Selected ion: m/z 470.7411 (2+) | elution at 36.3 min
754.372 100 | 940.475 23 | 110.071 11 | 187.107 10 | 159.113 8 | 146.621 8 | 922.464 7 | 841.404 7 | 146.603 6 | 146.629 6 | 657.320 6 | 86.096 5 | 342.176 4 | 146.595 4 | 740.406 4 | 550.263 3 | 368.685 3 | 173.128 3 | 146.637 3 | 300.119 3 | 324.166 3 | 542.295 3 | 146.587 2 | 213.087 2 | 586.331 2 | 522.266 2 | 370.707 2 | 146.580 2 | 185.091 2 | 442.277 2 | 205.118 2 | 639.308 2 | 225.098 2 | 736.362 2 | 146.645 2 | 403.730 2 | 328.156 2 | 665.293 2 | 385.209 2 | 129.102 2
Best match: VSPDSIHSV (0.99)
Modifications: none
Chemical formula: C40H65N11O15
Calculated mass: 939.4662 Da
Error: +1.6 ppm
Intensity explained: 76%
Backbone bonds with an ion: 6 of 8
Protein: Transmembrane protein 43 (TMEM43, Q9BTV4)
Location: 72-80
Organism: Homo sapiens
Measured neutral mass: 939.468 Da
Fragment matches: L/I immonium at 86.096 | H immonium at 110.071 | a2 at 159.113 | int SP at 185.091 | b2 at 187.107 | y2 at 205.118 | int PD at 213.087 | int HS at 225.098 | int SPD at 300.119 | y3-H2O at 324.166 | y3 at 342.176 | b7^2 at 368.685 | y5 at 542.295 | int PDSIH at 550.263 | y6-H2O at 639.308 | y6 at 657.320 | b7 at 736.362 | y7 at 754.372 | y8 at 841.404 | precursor at 940.475

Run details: Sample origin: Homo sapiens. The study characterises the HLA class I immunopeptidome of an Ewing sarcoma cell line expressing HLA-A*02:01 to find presented epitopes of the tumour-associated antigen LOXHD1. Cells were analysed before and after interferon gamma exposure, and the eluted peptides were fractionated into pools before LC-MS. Note that the peptides were measured with no protease digestion. Tandem mass spectra were obtained on Orbitrap Fusion.